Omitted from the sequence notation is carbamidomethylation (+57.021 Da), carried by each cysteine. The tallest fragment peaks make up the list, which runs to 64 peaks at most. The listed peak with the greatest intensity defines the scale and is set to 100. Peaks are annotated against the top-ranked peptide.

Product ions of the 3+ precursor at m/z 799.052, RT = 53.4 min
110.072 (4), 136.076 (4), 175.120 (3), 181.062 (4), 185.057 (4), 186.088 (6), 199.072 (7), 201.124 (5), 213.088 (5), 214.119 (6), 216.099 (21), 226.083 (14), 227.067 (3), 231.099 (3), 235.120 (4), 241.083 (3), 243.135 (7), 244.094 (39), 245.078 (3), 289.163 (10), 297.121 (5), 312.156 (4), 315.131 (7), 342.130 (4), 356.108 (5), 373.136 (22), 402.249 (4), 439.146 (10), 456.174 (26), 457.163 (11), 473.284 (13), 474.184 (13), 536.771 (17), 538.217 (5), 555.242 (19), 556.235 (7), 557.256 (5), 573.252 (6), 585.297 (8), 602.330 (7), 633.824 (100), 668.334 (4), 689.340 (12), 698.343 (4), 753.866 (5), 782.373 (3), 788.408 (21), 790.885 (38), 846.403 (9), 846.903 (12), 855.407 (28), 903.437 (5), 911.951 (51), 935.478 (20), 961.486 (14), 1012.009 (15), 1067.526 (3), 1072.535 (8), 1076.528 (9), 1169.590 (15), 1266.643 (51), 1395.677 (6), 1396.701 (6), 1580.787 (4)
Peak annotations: 175.120 y1 +R | 289.163 y3 +GG | 402.249 y4 +L | 473.284 y5 +A | 602.330 y6 +E | 788.408 y7 +W | 935.478 y8 +F | 1072.535 y9 +H | 536.771 y9++ | 1169.590 y10 +P | 585.297 y10++ | 1266.643 y11 +P | 633.824 y11++ | 1395.677 y12 +E | 698.343 y12++ | 790.885 y14++ +GQ | 855.407 y15++ +E | 911.951 y16++ +L | 961.486 y17++ +V | 1012.009 y18++ +T | 1076.528 y19++ +E | 244.094 b2 +NE | 373.136 b3 +E | 474.184 b4 +T | 573.252 b5 +V | 689.340 y12-H2O++ | 753.866 y13-NH3++ | 782.373 y14-NH3++ | 846.403 y15-H2O++ | 903.437 y16-NH3++ | 1067.526 y19-H2O++ | 226.083 b2-H2O | 227.067 b2-NH3 | 356.108 b3-NH3 | 456.174 b4-H2O | 457.163 b4-NH3 | 555.242 b5-H2O | 216.099 a2 | 186.088 int GQ | 201.124 int TV | 213.088 int ET-H2O | 231.099 int ET | 235.120 int PH | 243.135 int LE | 297.121 int EGQ-H2O | 315.131 int EGQ | 110.072 imm. H | 846.903 y15-H2O++ isotope
Match: NEETVLEGQEPPHFWEALGGR
Certainty: 99%
Next best: none
Modifications: none
Elemental formula: C106H155N29O35
Share of listed intensity explained: 90%
Source protein: Villin-like protein (VILL, O15195)
Location: 574-594
Protein's organism: Homo sapiens
Residues whose order the peaks leave open: N1-E2, G8-Q9

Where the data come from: Organism: Homo sapiens. Enzymatic digestion was performed using trypsin. For these spectra the fragmentation method was HCD.